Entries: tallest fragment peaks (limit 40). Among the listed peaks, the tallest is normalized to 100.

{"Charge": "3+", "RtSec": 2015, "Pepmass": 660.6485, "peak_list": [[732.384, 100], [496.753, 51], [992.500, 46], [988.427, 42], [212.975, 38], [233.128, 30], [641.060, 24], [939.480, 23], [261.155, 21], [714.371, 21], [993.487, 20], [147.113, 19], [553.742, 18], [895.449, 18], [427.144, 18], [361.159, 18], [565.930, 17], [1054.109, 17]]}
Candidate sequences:
1. KNQASSEENPYGSVDLNK	90%
PTMs: none; Formula: C82H130N24O33; Theoretical neutral mass: 1978.9232 Da; Share of listed intensity explained: 59%; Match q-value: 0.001; Source protein: Angiotensin-converting enzyme 2 (ACE2, Q58DD0); Protein's organism: Bos taurus
Ion assignments: 147.113: y1; 261.155: y2; 496.753: y9(2+); 714.371: y7-H2O; 732.384: y7; 895.449: y8; 988.427: b9; 992.500: y9

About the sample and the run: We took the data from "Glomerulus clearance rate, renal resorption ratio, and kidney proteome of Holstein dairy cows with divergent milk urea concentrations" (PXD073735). Organism(s): Bos taurus. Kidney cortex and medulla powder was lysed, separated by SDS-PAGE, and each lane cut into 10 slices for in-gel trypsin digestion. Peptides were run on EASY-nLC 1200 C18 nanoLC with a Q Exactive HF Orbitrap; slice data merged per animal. For digestion, trypsin was used. What were the spectra measured on? Q Exactive HF.